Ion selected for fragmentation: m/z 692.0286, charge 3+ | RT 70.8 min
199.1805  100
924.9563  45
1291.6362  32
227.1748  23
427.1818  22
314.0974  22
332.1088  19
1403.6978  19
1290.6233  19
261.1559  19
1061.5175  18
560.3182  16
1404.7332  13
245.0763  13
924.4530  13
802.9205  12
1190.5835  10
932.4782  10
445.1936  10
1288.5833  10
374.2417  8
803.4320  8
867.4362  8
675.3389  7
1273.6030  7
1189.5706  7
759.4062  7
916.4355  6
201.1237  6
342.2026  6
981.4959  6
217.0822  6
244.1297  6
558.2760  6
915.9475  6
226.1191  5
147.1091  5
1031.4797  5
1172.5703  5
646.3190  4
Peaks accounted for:
mz,ion
261.1559,y2+ +NK
374.2417,y3+ +L
560.3182,y4+ +W
675.3389,y5+ +D
803.4320,y6+ +K
932.4782,y7+ +E
1061.5175,y8+ +E
1189.5706,y9+ +Q
1290.6233,y10+ +T
1403.6978,y11+ +L
924.4530,y15++
227.1748,b2+ +LI
342.2026,b3+ +D
558.2760,b5+ +ES
244.1297,y2-NH3+
1172.5703,y9-NH3+
1273.6030,y10-NH3+
915.9475,y15-NH3++
199.1805,a2+
201.1237,int SL
217.0822,int ES
245.0763,int DE
314.0974,int DES-H2O
332.1088,int DES
445.1936,int IDES
Match: LIDESLLTQEEKDWLNK (high)
PTMs: none
Explained intensity: 67%
Cleavages seen: 13 of 16
Protein match: Probable Xaa-Pro aminopeptidase P (SMACR_08089, A0A8S8ZKU6)
Neutral mass: 2073.064 Da
Residues the ladder does not order: E4-S5, N16-K17

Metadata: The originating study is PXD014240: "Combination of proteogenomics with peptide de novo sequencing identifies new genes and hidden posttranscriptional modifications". This sample is of Sordaria macrospora origin. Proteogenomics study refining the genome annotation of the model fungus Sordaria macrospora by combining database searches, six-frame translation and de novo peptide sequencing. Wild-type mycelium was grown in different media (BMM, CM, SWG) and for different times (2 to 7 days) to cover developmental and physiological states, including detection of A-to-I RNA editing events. Sample conditions: strain: R19027 (wild type); genotype: wild type; genome: PRJNA391581; material: mycelium; time: 7 days; medium: BMM liquid medium; method: trypsin digestion, pH 8. Proteins were cut into peptides with trypsin.